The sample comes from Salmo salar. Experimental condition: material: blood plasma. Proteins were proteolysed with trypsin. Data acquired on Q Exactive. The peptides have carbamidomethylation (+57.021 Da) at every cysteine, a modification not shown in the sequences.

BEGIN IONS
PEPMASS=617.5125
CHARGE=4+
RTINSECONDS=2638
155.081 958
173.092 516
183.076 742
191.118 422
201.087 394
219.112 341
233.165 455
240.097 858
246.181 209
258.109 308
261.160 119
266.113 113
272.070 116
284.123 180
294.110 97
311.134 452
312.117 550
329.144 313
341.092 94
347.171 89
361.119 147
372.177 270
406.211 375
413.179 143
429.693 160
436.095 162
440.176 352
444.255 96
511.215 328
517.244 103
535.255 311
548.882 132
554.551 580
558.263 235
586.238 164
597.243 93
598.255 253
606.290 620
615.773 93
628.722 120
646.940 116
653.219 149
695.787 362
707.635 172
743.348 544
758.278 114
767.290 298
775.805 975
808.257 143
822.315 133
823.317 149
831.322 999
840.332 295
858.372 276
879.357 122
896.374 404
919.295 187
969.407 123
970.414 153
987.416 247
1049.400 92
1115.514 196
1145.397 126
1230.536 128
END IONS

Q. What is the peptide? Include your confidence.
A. EAEQAFLQCCDKEDHAECVK
Estimated confidence: 0.99

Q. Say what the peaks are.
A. 831.322 (y(13)-NH3²⁺) | 775.805 (y(12)²⁺) | 240.097 (internal EQ-H2O) | 183.076 (b(2)-H2O) | 606.290 (y(5)) | 312.117 (b(3)-H2O) | 743.348 (y(6)) | 173.092 (a(2)) | 233.165 (internal FL-CO) | 311.134 (internal AEQ-H2O) | 191.118 (internal AF-CO) | 896.374 (y(14)²⁺) | 201.087 (b(2)) | 406.211 (y(3)) | 695.787 (y(11)²⁺) | 440.176 (b(4)-H2O) | 219.112 (internal AF) | 511.215 (b(5)-H2O) | 329.144 (internal AEQ) | 535.255 (y(4)) | 258.109 (internal EQ) | 767.290 (y(12)-NH3²⁺) | 858.372 (y(7)) | 372.177 (y(6)²⁺) | 987.416 (y(8)) | 558.263 (y(9)²⁺) | 246.181 (y(2)) | 1115.514 (y(9)) | 436.095 (internal CCD) | 429.693 (y(7)²⁺) | 361.119 (internal AEC) | 1230.536 (y(10)) | 969.407 (y(8)-H2O) | 261.160 (internal FL) | 646.940 (y(15)³⁺) | 517.244 (y(4)-H2O) | 615.773 (y(10)²⁺) | 347.171 (internal QAF)

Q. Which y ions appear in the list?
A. y2, y3, y4, y5, y6, y7, y8, y9, y10, y11, y12, y14 and y15.

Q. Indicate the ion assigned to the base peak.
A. For m/z 831.322, the assignment is y(13)-NH3²⁺: the last 13 residues (QCCDKEDHAECVK), charge 2+ after loss of ammonia.

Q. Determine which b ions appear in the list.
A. b2.